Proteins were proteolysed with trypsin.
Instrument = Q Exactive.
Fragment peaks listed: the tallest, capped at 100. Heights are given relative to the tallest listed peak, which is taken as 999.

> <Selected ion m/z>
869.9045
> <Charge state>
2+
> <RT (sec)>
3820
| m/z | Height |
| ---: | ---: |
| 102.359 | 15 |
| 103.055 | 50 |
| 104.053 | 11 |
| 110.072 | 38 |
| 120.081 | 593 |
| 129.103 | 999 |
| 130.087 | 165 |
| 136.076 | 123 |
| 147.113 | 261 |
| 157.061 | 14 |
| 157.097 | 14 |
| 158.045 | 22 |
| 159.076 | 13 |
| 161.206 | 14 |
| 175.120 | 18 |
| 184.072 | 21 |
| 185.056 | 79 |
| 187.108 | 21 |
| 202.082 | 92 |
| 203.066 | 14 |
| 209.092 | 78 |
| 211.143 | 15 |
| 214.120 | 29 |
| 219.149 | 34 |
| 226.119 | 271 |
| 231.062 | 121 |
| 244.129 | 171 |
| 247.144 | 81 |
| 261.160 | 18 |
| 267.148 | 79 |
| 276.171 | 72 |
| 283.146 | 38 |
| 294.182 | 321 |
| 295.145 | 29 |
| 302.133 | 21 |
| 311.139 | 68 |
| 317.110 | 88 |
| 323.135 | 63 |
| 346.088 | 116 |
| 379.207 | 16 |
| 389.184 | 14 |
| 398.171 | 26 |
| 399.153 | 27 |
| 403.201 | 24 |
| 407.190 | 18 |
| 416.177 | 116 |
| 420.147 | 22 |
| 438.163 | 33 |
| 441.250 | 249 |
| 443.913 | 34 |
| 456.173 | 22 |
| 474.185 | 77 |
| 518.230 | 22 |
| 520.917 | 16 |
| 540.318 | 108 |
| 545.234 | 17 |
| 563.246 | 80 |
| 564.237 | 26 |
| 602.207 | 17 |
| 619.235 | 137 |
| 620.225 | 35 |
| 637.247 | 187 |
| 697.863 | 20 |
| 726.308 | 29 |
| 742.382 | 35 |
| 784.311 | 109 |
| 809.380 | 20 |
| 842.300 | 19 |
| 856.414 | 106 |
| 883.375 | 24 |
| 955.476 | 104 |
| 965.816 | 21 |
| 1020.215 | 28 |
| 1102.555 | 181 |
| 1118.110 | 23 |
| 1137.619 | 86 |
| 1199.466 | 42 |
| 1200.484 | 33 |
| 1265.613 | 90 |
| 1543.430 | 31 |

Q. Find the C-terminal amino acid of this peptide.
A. Lysine (K)

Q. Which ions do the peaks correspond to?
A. imm(F) = 120.081 | y1-H2O = 129.103 | y1-NH3 = 130.087 | imm(Y) = 136.076 | y1 = 147.113 | internal NS-H2O = 184.072 | internal NS = 202.082 | a2 = 203.066 | internal VN = 214.120 | internal FV-CO = 219.149 | b2 = 231.062 | internal DK = 244.129 | internal FV = 247.144 | internal FF-CO = 267.148 | y2-H2O = 276.171 | internal YF-CO = 283.146 | y2 = 294.182 | internal FF = 295.145 | internal SDV = 302.133 | internal YF = 311.139 | internal NSD = 317.110 | b3 = 346.088 | internal DKY = 407.190 | internal VNSD = 416.177 | y3 = 441.250 | b4-H2O = 456.173 | b4 = 474.185 | y4 = 540.318 | b5-H2O = 619.235 | b5-NH3 = 620.225 | b5 = 637.247 | y6 = 742.382 | b6 = 784.311 | y7 = 856.414 | b7 = 883.375 | y8 = 955.476 | y9 = 1102.555 | b10 = 1199.466 | y10 = 1265.613

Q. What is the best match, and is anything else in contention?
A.
1. N[+0.9840]DDKYFVNSDVFFK: 99%

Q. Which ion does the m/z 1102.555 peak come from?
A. m/z 1102.555, ion y9, the last 9 residues (FVNSDVFFK), charge 1+.

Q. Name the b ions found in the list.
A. b2, b3, b4, b5, b6, b7 and b10.

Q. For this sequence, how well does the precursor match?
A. Computed m/z 869.9016, giving +3.4 ppm error.